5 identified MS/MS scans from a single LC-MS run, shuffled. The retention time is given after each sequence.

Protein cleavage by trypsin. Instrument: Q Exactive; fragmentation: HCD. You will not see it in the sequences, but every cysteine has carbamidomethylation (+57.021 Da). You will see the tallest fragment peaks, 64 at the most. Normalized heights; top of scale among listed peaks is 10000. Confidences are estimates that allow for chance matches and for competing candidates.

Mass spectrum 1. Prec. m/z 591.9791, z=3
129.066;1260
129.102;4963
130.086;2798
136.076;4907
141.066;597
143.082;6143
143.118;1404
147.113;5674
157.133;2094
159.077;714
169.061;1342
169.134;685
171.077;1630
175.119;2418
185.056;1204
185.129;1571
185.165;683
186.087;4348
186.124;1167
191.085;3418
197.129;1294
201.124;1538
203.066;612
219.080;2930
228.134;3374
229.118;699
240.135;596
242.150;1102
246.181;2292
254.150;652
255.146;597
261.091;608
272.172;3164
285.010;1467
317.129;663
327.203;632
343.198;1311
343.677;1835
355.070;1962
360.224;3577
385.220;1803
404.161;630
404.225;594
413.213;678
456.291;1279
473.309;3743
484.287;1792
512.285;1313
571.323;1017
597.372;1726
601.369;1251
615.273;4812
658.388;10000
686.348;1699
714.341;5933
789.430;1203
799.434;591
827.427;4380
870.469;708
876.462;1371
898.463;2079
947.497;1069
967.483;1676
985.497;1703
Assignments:
- y1, 147.113
- y2, 246.181
- y3, 360.224
- y4, 473.309
- y5, 601.369
- y6, 658.388
- y7, 789.430
- y8, 876.462
- y9, 947.497
- b5, 615.273
- b6, 714.341
- b7, 827.427
- b8, 898.463
- b9, 985.497
- y1-H2O, 129.102
- y1-NH3, 130.086
- y3-NH3, 343.198
- y11-H2O++, 571.323
- b9-H2O, 967.483
- a2, 203.066
- a6, 686.348
- a7, 799.434
- a8, 870.469
- int AS-H2O, 141.066
- int LA-CO, 157.133
- int AS, 159.077
- int LA, 185.129
- int GQ, 186.087
- int SM-CO, 191.085
- int DL-CO, 201.124
- int SM, 219.080
- int LN, 228.134
- int DL, 229.118
- int QL, 242.150
- int MGQ, 317.129
- int LNV, 327.203
- int DLR, 385.220
- int SMGQ, 404.161
- int GQLN, 413.213
- int LRDV, 484.287
Match: DDLRDVLASMGQLNVK [firm, 99%]
Retention time: 45.8 min

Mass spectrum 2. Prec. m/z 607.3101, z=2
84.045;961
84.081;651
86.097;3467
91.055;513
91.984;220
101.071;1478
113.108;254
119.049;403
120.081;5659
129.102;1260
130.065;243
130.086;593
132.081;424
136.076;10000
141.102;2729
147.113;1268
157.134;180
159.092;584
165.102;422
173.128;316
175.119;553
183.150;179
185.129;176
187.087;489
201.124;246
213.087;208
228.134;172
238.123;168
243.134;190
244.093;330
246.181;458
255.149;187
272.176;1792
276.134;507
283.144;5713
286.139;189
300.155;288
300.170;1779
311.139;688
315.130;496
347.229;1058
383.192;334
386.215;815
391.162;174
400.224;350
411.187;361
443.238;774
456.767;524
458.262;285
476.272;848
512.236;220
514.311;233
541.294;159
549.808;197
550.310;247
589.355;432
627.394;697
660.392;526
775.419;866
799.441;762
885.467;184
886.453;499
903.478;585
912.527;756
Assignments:
- y1, 147.113
- y2, 246.181
- y3, 347.229
- y4, 476.272
- y5, 589.355
- y6, 660.392
- y7, 775.419
- y8, 903.478
- b2, 311.139
- y1-H2O, 129.102
- y1-NH3, 130.086
- y4-H2O, 458.262
- y8-H2O, 885.467
- y8-NH3, 886.453
- y8-H2O++, 443.238
- a2, 283.144
- int AI-CO, 157.134
- int TV-CO, 173.128
- int AI, 185.129
- int TV, 201.124
- int IE, 243.134
- int QD, 244.093
- int FQ, 276.134
- int DAI, 300.155
- int QDA, 315.130
- int FQD, 391.162
- immonium E-H2O, 84.045
- immonium K-NH3, 84.081
- immonium L/I, 86.097
- immonium Q, 101.071
- immonium F, 120.081
- immonium Y, 136.076
Match: YFQDAIETVK [firm, 99%]
Retention time: 20.9 min

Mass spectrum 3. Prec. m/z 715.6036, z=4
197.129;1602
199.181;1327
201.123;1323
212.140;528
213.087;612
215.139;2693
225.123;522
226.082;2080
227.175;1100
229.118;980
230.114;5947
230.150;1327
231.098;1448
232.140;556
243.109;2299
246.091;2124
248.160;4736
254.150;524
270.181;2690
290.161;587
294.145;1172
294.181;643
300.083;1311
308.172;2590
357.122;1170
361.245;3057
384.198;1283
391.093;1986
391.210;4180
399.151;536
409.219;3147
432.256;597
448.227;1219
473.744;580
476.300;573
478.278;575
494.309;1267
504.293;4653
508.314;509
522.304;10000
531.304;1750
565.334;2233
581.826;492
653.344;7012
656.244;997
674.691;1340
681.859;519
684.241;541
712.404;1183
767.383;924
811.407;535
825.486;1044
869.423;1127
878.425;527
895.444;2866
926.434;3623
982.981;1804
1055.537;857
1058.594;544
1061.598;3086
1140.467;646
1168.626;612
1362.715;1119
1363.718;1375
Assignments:
- y2, 248.160
- y3, 361.245
- y4, 508.314
- y5, 565.334
- y6, 712.404
- y7, 825.486
- y9, 1055.537
- y10, 1168.626
- y12, 1362.715
- y12++, 681.859
- y14++, 811.407
- y16++, 926.434
- y17++, 982.981
- b3, 308.172
- b4, 409.219
- b5, 522.304
- b6, 653.344
- b7, 767.383
- b7++, 384.198
- b8, 895.444
- b8++, 448.227
- y2-H2O, 230.150
- b3-H2O, 290.161
- b4-H2O, 391.210
- b5-H2O, 504.293
- b8-NH3, 878.425
- a5, 494.309
- int IT-H2O, 197.129
- int ID-CO, 201.123
- int IT, 215.139
- int ID, 229.118
- int NQ, 243.109
- int MN, 246.091
- int DDC, 391.093
- y12 M+1, 1363.718
Match: HGITIMNQIDDCVGHLDDLFGFLTK [firm, 99%]
Retention time: 60.4 min

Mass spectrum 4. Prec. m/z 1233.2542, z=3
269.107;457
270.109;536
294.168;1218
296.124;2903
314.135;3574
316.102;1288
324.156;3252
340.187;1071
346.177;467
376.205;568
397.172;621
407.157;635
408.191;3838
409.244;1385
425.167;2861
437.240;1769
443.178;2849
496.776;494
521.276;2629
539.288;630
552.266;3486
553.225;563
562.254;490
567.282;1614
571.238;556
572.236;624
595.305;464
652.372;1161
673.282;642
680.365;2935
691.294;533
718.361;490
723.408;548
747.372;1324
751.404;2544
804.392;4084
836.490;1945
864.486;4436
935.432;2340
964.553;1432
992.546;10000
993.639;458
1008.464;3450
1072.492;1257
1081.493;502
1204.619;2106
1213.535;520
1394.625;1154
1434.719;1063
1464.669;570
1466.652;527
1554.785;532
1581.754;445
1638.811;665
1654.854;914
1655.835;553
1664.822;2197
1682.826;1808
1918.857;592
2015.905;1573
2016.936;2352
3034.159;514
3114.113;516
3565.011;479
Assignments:
- y3, 408.191
- y4, 521.276
- y6, 747.372
- y7, 804.392
- y8, 935.432
- y9, 1072.492
- y13, 1464.669
- y17, 1918.857
- y18, 2015.905
- y18++, 1008.464
- b2, 294.168
- b4, 567.282
- b5, 680.365
- b6, 751.404
- b6++, 376.205
- b7, 864.486
- b8, 992.546
- b8++, 496.776
- b10, 1204.619
- b12, 1434.719
- b14, 1682.826
- b14-H2O, 1664.822
- a4, 539.288
- a5, 652.372
- a6, 723.408
- a7, 836.490
- a8, 964.553
- int HM, 269.107
- int PDT-H2O, 296.124
- int PDT, 314.135
- int PPE, 324.156
- int PEL, 340.187
- int FTP, 346.177
- int PPEL, 437.240
- int PDTE, 443.178
- int PPELD, 552.266
- int PDTEFT, 691.294
Match: RHCILAIQPDTEFTPPELDASSFHMGPELCTK [firm, 99%]
Retention time: 37.2 min

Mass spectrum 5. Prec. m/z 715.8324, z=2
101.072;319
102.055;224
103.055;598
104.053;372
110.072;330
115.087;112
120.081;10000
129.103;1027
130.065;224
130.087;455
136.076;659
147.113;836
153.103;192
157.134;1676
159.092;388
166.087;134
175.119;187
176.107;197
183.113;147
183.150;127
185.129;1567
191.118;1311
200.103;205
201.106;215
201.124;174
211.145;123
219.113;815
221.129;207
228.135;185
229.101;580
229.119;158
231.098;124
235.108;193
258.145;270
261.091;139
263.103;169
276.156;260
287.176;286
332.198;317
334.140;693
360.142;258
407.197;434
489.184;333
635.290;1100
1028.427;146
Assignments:
- y1, 147.113
- y2, 276.156
- y3, 407.197
- y5, 635.290
- y8, 1028.427
- b2, 185.129
- b3, 332.198
- y1-H2O, 129.103
- y1-NH3, 130.087
- y2-H2O, 258.145
- a2, 157.134
- int AF-CO, 191.118
- int MP-CO, 201.106
- int AF, 219.113
- int MP, 229.101
- int DF-CO, 235.108
- int ME, 261.091
- int DF, 263.103
- int FAD, 334.140
- int MPM, 360.142
- int PMME, 489.184
- immonium E, 102.055
- immonium M, 104.053
- immonium F, 120.081
Match: LAFADFMPMMEK [firm, 99%]
Retention time: 50.2 min